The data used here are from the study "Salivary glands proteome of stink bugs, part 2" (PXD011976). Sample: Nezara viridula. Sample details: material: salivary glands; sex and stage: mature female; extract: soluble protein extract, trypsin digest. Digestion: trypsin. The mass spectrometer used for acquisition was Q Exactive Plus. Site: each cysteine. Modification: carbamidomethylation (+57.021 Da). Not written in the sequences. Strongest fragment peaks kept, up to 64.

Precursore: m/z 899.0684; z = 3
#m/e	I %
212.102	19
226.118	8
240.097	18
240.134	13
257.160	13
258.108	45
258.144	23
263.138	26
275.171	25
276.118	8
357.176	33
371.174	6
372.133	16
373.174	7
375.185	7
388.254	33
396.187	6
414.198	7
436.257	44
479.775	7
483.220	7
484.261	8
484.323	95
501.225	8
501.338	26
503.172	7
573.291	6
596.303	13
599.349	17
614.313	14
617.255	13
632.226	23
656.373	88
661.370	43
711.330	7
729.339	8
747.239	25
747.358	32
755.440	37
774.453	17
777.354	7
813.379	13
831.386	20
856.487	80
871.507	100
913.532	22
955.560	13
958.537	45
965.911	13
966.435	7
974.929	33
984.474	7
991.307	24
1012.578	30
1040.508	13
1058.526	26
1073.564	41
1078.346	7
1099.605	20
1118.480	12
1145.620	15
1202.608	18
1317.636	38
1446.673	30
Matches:
#1 SSTVGSLDPNCMEDEDSPLCLLQK (prob. 0.99)
Modified residues: only the fixed ones
Chemical formula: C109H179N29O44S3
Monoisotopic mass: 2694.1823 Da
Matched intensity: 54%
Cleavages seen: 15 of 23
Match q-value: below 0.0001
Organism: Nezara viridula
Peak identities: 212.10 internal PN, 257.16 y2-18, 258.11 b3-18, 258.14 y2-17, 275.17 y2, 276.12 b3, 357.18 b4-18, 371.17 internal PLC, 372.13 internal PNC, 373.17 internal GSLD, 375.19 b4, 388.25 y3, 414.20 b5-18, 436.26 y7(2+), 479.78 y8(2+), 484.26 internal PLCL, 501.23 b6-18, 501.34 y4, 503.17 internal PNCM, 614.31 b7-18, 661.37 y5, 729.34 b8-18, 747.24 internal PNCMED, 747.36 b8, 774.45 y6, 871.51 y7, 958.54 y8, 965.91 y16-18(2+), 974.93 y16(2+), 1073.56 y9, 1118.48 b11, 1202.61 y10, 1317.64 y11, 1446.67 y12